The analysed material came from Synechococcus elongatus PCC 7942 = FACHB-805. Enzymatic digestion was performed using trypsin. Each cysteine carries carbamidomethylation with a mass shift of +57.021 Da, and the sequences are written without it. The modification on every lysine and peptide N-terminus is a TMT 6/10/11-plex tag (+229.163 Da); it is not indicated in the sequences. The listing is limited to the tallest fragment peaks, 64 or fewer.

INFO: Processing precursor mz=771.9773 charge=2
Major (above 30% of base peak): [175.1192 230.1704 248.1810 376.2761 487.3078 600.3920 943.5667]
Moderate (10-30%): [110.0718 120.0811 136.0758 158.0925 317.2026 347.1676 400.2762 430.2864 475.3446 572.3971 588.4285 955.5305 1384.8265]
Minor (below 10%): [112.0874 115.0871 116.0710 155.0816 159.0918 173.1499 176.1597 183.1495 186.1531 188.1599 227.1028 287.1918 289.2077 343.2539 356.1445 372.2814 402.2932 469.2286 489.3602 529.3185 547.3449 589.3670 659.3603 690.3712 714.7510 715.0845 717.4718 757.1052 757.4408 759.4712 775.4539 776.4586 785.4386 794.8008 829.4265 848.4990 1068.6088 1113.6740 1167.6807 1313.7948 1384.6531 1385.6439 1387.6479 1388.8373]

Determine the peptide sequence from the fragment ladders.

The 2+ precursor ion, m/z 771.9773, has neutral mass 1541.940 Da.

Here is the y series, read from the C-terminus and starting from water plus a proton (19.018):
y1 376.2761: +357.2583 = K(+229.16)
y2 475.3446: +99.0685 = V
y3 588.4285: +113.0839 = L/I
y4 717.4718: +129.0433 = E
y6 943.5667: +226.0949 = a mass that would fit E + P
y8 1113.6740: +170.1073 = a mass that would fit A + V, or G + L/I
From the final y ion to the whole peptide (MH+): 429.27 = a mass that would fit L/I + S, or T + V, after taking off the terminal +229.16

b series, reading in from the N-terminus, initial value a proton (1.007):
b1 317.2026: +316.1953 = S with the terminal +229.16
b2 430.2864: +113.0838 = L/I
b3 487.3078: +57.0214 = G
b4 600.3920: +113.0842 = L/I
b(n) 955.5305: +355.1385 = unidentified residues
b(n) 1068.6088: +113.0783 = L/I
b(n) 1167.6807: +99.0719 = V
Last b ion to whole peptide (MH+, less water): 357.26 = K(+229.16)

These steps get as far as SLGL<226.0949>ELVK, leaving the gaps open. Mass does not tell L from I, so L stands for either.

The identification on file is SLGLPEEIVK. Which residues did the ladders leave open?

- PE: calculated 226.095, observed 226.0949
Peptide mass: 1541.943 Da (calculated).

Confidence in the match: very strong, 99%
Fragment matches: 376.28: y1, 475.34: y2, 588.43: y3, 717.47: y4, 943.57: y6, 1113.67: y8, 317.20: b1, 430.29: b2, 487.31: b3, 600.39: b4, 955.53: b7, 1068.61: b8, 1167.68: b9, 289.21: a1, 402.29: a2, 572.40: a4, 356.14: internal-PEE, 469.23: internal-LPEE, 230.17: intact tag